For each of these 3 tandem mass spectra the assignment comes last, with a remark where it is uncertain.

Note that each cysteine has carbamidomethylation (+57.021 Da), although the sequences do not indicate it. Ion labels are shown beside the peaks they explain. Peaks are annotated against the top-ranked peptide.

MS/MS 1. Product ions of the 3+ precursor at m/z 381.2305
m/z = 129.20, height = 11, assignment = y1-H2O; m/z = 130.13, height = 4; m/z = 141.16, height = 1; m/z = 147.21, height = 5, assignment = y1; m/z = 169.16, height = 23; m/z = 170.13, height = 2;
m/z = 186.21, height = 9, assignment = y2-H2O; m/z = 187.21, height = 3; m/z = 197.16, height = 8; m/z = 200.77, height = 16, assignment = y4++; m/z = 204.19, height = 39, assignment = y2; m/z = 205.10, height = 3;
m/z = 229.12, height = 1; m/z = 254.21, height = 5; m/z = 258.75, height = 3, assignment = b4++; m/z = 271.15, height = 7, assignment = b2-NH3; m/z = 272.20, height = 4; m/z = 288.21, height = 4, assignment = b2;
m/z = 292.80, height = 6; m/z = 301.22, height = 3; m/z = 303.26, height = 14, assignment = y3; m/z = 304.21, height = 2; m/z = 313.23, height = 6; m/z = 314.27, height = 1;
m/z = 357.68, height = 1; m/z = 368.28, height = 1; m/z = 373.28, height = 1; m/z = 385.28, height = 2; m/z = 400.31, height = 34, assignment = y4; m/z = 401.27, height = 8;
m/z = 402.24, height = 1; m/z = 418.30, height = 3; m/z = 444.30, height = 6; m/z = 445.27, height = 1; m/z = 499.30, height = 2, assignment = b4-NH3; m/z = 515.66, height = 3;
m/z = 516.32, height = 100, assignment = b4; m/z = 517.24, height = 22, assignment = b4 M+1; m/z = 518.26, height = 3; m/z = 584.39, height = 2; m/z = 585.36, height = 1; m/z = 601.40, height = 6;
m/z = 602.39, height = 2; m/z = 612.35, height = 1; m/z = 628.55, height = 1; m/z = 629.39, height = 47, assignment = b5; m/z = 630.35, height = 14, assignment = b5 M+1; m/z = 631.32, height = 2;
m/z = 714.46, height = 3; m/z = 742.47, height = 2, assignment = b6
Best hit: MRIDLIPVGK
Estimated confidence: 0.99
Modified residues: none; Elemental formula: C51H92N14O13S; Calculated mass: 1140.6689 Da; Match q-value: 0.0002

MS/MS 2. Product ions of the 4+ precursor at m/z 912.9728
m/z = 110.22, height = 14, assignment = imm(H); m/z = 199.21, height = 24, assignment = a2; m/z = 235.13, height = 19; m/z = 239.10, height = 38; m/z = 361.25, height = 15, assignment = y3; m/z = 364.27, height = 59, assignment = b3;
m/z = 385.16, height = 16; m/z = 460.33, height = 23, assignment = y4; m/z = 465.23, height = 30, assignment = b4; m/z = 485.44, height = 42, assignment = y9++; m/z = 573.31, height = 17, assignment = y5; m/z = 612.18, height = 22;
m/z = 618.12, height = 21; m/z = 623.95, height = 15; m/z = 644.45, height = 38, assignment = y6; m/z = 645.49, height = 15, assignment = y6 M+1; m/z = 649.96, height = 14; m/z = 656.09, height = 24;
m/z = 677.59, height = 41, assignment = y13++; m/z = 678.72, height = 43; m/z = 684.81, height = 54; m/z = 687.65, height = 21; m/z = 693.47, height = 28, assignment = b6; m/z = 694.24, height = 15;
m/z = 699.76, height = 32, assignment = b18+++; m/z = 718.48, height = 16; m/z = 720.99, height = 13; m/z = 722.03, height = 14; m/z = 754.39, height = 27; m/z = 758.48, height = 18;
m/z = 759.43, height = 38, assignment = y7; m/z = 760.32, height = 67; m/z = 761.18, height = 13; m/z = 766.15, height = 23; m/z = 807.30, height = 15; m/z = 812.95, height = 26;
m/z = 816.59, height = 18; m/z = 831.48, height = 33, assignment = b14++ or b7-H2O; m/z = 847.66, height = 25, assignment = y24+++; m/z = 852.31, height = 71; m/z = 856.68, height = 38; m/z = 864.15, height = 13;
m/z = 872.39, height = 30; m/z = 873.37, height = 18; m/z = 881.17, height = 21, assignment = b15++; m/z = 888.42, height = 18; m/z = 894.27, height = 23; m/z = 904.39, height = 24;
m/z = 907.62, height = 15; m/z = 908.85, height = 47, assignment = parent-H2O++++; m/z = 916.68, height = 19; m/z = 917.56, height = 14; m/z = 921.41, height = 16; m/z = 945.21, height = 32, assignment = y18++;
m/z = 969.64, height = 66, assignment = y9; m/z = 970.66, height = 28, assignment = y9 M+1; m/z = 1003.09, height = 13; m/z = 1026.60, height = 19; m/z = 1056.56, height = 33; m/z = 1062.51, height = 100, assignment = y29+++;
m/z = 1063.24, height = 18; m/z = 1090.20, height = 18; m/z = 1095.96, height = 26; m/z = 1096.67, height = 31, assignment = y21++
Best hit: ILHTPMRYPANYGFVPHTLSPDGDPLDALVVSR
Estimated confidence: 0.99
Modified residues: none; Elemental formula: C166H254N44O47S; Calculated mass: 3647.8559 Da; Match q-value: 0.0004

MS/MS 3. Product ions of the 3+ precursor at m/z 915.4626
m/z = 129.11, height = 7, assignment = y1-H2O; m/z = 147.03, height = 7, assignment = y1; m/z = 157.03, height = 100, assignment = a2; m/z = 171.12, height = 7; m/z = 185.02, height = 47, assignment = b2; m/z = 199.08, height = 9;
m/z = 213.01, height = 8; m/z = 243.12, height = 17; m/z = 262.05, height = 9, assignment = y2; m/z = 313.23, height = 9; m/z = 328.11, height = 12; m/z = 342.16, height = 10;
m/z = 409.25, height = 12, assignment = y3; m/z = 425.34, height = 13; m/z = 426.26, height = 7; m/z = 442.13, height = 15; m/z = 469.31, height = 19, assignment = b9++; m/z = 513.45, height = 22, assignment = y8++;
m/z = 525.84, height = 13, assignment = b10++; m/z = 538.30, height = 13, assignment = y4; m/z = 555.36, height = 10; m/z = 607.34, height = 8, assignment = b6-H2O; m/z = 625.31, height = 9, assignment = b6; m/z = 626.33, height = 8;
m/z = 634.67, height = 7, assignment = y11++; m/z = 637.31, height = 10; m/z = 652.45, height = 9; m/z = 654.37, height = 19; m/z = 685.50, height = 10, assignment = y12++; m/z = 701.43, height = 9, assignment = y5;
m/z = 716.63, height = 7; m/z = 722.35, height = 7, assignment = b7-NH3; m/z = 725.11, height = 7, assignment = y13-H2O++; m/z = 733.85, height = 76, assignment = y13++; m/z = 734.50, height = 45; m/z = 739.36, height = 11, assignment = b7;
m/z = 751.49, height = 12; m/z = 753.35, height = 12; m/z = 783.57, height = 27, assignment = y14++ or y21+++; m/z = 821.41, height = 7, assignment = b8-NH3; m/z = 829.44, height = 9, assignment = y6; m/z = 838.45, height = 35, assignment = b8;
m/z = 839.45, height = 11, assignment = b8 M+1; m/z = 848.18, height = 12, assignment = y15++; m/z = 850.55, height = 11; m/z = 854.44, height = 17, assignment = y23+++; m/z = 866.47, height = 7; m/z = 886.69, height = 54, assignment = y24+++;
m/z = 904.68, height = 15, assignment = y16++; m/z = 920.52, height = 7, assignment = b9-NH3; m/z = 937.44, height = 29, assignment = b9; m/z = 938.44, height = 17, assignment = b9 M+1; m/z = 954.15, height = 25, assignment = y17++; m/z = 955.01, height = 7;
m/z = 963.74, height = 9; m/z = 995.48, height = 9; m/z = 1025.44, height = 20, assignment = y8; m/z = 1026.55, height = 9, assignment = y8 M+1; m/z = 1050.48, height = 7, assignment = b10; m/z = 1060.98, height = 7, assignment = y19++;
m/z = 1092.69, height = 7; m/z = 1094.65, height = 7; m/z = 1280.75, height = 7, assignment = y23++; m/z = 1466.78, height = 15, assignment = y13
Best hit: SPPDDLNVVIEVPTGGEPVKYEFDK
Estimated confidence: 0.70
Close rivals: SPPDDINVVIEVPTGGEPVKYEFDK, probability 0.25
Leucine and isoleucine cannot be told apart here.

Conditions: Species listed for the study: Rhizobium sp. Leaf68 and Sphingomonas sp. Leaf257. Two leaf commensal bacteria, Sphingomonas Leaf257 and Rhizobium Leaf68, were recovered from Arabidopsis phyllosphere after mono- or co-colonization and their proteomes compared. Growth on agar served as a reference to in planta conditions. The aim was to test whether co-occurrence shifts proteome allocation. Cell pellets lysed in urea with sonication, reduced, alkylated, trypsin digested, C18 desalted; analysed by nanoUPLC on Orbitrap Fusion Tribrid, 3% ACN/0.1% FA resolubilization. Proteins were cut into peptides with trypsin. Acquisition details: instrument Orbitrap Fusion, fragmentation HCD. Fragment masses are of low resolution, good to about 0.5 m/z.